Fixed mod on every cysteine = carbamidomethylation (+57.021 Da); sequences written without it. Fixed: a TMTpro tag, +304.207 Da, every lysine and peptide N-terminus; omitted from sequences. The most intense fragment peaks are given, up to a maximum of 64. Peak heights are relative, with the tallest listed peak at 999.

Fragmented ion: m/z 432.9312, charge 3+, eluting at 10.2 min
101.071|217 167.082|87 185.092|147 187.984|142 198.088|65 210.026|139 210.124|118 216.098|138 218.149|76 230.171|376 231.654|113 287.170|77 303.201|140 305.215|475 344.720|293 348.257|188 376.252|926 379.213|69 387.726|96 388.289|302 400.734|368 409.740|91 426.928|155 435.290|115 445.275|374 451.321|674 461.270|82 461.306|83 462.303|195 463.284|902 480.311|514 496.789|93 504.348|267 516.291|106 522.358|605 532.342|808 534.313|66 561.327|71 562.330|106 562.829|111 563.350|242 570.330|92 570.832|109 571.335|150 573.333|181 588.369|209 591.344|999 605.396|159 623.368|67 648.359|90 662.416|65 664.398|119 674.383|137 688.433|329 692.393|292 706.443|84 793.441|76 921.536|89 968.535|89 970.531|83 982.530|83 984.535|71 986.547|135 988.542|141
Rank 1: ANTPSAK 80%
Annotated peaks: 305.215 (whole tag), 344.720 (y4-H2O^2+), 348.257 (a1), 376.252 (b1), 426.928 (precursor-H2O^3+), 451.321 (y1), 461.270 (y6^2+), 462.303 (a2), 504.348 (y2-H2O), 522.358 (y2), 563.350 (a3), 573.333 (b3-H2O), 591.344 (b3), 688.433 (y4-H2O), 706.443 (y4), 921.536 (y6)

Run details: Material from Mus musculus was analysed. The protease used was trypsin. Acquired on Orbitrap Fusion Lumos with HCD.